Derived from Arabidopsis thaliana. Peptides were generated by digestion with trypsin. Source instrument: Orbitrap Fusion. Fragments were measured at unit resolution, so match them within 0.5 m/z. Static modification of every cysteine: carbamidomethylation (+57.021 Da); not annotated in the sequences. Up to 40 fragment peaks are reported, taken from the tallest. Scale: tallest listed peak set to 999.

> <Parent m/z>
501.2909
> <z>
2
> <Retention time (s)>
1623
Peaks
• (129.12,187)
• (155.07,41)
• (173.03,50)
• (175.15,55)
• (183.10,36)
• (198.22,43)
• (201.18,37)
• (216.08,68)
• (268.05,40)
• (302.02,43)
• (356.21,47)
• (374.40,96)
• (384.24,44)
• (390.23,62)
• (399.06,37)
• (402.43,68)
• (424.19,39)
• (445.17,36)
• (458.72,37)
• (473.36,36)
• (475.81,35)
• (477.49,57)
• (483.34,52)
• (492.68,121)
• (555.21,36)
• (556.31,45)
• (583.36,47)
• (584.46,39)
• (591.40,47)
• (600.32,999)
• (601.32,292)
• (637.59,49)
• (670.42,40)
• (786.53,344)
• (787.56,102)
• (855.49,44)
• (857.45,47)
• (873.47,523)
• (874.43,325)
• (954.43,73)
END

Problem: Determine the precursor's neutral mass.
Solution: 1000.567 Da, where the mass equals 2 times (m/z − 1.00728).

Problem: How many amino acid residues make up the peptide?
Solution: Residues: 10.

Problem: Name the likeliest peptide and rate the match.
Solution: KSSVPIASGR
Posterior probability: 99%

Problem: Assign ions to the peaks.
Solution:
- 175.15: y1
- 198.22: b2-18
- 216.08: b2
- 374.40: a4
- 384.24: b4-18
- 390.23: y4
- 583.36: y6-17
- 600.32: y6
- 601.32: y6 13C
- 786.53: y8
- 787.56: y8 13C
- 855.49: y9-18
- 873.47: y9
- 874.43: y9 13C